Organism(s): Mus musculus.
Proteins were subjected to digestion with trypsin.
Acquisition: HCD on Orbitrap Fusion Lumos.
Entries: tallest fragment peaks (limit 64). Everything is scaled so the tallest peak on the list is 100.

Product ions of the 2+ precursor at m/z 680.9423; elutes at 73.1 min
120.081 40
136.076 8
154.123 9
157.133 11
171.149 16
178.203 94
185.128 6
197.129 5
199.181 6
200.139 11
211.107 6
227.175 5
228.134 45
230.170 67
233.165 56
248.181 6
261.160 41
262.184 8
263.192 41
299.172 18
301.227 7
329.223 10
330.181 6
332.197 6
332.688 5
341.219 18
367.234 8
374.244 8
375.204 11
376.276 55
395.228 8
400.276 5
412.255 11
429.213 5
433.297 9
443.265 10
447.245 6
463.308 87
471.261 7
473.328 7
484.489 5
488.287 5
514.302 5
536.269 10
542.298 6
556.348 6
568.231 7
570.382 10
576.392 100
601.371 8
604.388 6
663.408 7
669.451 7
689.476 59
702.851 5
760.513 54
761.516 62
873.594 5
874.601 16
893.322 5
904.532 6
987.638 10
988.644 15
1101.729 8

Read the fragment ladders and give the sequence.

With m/z 680.9423 and charge 2+, the precursor has a neutral mass of 1359.870 Da.

y series, reading in from the C-terminus, initial value water plus a proton (19.018):
y1 376.276: +357.258 = K(+229.16)
y2 463.308: +87.032 = S
y3 576.392: +113.084 = L/I
y4 689.476: +113.084 = L/I
y5 760.513: +71.037 = A
y6 873.594: +113.081 = L/I
y7 987.638: +114.044 = N
MH+ minus the last y ion: 373.24 = an unassigned stretch

The b ladder begins at 1.007 (a proton) and is read from the N-terminus:
b2 261.160: +260.153 = possibly F + L/I (order not shown)
b3 374.244: +113.084 = L/I
b4 488.287: +114.043 = N
b5 601.371: +113.084 = L/I

Putting the steps together: <gap 260.153>LNLALLSK(tmt). This is not a full sequence. Any L could be I.

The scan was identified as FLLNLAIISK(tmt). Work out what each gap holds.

Gap 260.153 -> FL (260.152)
Calculated mass 1359.869 Da; observed 1359.870 Da.

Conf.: 0.99
Interpreted peaks:
ion	m/z
imm F	120.081
int. LA-CO	157.133
int. LA	185.128
int. LL-CO	199.181
int. LN-CO	200.139
int. LL	227.175
int. LN	228.134
whole tag	230.170
a(2)	233.165
b(2)	261.160
int. NLA	299.172
int. LLN	341.219
b(3)	374.244
y(1)	376.276
int. LNLA	412.255
y(2)	463.308
b(4)-NH3	471.261
b(4)	488.287
y(3)	576.392
b(5)	601.371
y(4)	689.476
y(5)	760.513
y(6)	873.594
y(7)	987.638